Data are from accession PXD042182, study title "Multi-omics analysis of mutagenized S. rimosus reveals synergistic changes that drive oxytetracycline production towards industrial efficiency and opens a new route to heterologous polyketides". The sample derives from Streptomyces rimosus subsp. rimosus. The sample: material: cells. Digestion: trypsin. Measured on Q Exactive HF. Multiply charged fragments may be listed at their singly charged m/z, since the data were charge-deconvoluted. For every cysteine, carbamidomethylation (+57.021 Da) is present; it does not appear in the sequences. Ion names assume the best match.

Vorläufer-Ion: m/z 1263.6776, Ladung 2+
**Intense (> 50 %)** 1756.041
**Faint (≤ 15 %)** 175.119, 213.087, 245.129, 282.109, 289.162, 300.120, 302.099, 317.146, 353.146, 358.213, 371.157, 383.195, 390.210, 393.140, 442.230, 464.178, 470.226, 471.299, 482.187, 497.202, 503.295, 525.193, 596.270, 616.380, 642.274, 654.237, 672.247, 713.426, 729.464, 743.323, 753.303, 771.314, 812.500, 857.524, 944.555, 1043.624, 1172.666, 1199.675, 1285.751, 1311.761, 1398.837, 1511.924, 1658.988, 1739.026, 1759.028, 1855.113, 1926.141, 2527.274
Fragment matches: {"y(16)": 1756.041, "y(12)": 1285.751, "y(17)": 1855.113, "y(13)": 1398.837, "y(11)": 1172.666, "b(8)": 771.314, "y(9)": 944.555, "y(10)": 1043.624, "b(7)": 672.247, "internal PDSA": 371.157, "y(14)": 1511.924, "internal PDSAV": 470.226, "b(8)-H2O": 753.303, "y(4)": 390.210, "y(5)": 503.295, "internal PDS": 300.120, "y(15)": 1658.988, "b(7)-H2O": 654.237, "y(6)": 616.380, "y(18)": 1926.141, "internal PD": 213.087, "y(3)": 289.162, "internal PFL": 358.213, "a(8)": 743.323, "y(7)": 729.464, "internal PFLLLE": 713.426, "y(1)": 175.119, "internal PFLL": 471.299, "internal PDS-H2O": 282.109, "y(8)": 857.524, "b(3)": 302.099, "internal PF": 245.129, "y(16)-NH3": 1739.026}
Top hit: GDEPDSAVPFLLLEVSQLLLTGGR
Estimated probability: 0.99
Modified residues: none; Calculated monoisotopic mass: 2525.3377 Da; Precursor error: +1.2 ppm; Matched intensity: 89%; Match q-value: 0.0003; Source protein: DUF5063 domain-containing protein (SRIMR7_18115, A0ABY3Z1S4); Protein positions: 37-60; Measured neutral mass: 2525.341 Da